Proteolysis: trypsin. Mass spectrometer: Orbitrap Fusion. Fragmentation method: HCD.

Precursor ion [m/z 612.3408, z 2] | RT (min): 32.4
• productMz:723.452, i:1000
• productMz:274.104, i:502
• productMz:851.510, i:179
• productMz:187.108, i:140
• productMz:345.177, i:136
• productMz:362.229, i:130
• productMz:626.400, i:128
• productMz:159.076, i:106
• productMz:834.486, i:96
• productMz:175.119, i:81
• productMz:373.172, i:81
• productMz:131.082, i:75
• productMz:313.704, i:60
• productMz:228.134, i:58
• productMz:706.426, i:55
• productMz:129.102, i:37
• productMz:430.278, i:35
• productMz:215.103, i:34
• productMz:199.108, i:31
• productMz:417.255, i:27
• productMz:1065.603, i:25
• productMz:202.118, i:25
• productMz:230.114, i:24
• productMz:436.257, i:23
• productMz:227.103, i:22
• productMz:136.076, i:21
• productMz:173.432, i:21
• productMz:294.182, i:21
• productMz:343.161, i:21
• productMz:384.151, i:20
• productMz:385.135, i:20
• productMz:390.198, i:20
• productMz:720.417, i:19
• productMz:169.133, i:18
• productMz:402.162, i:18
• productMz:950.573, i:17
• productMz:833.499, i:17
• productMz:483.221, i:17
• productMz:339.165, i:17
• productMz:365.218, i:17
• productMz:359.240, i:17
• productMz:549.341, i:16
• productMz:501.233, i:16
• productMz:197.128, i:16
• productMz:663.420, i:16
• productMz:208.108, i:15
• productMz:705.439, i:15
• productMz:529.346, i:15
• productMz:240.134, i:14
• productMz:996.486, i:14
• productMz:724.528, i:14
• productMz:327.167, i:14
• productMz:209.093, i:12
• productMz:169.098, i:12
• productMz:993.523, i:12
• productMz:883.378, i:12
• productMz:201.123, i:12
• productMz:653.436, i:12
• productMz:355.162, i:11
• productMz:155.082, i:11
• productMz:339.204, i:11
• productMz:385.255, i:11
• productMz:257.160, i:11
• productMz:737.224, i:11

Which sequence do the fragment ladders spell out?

Precursor m/z 612.3408, charge 2+, neutral mass 1222.667 Da.

y series, C-terminal residue first, counted from water plus a proton (19.018):
y1 175.119: +156.101 = R
y3 359.240: +184.121 = a gap (could be A + L/I, in either order)
y4 430.278: +71.038 = A
y5 529.346: +99.068 = V
y6 626.400: +97.054 = P
y7 723.452: +97.052 = P
y8 851.510: +128.058 = Q
y9 950.573: +99.063 = V
y10 1065.603: +115.030 = D
Whole peptide (MH+) minus the last y ion: 158.07 = a gap (could be A + S, or G + T, in either order)

In the b series, reading runs from the N-terminus and begins at a proton (1.007):
b2 159.076: +158.069 = a gap (could be A + S, or G + T, in either order)
b3 274.104: +115.028 = D
b4 373.172: +99.068 = V
b5 501.233: +128.061 = Q

What the steps support is [gap 158.069]DVQPPVA[gap 184.121]R; they leave the rest open.

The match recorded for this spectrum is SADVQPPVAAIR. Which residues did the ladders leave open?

158.069: SA, 158.069 by calculation
184.121: AI, 184.121 by calculation
Total: 1222.667 Da calculated, 1222.667 Da from the precursor.

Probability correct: 0.99
Fragment assignments: 175.119 y1 | 359.240 y3 | 430.278 y4 | 529.346 y5 | 626.400 y6 | 313.704 y6^2 | 723.452 y7 | 362.229 y7^2 | 851.510 y8 | 950.573 y9 | 1065.603 y10 | 159.076 b2 | 274.104 b3 | 373.172 b4 | 501.233 b5 | 706.426 y7-NH3 | 834.486 y8-NH3 | 355.162 b4-H2O | 483.221 b5-H2O | 131.082 a2 | 345.177 a4 | 169.133 int(PV-CO) | 187.108 int(DV-CO) | 197.128 int(PV) | 215.103 int(DV) | 228.134 int(VQ) | 294.182 int(PPV) | 339.204 int(PVAA) | 343.161 int(DVQ) | 365.218 int(PPVA) | 436.257 int(PPVAA) | 549.341 int(PPVAAI)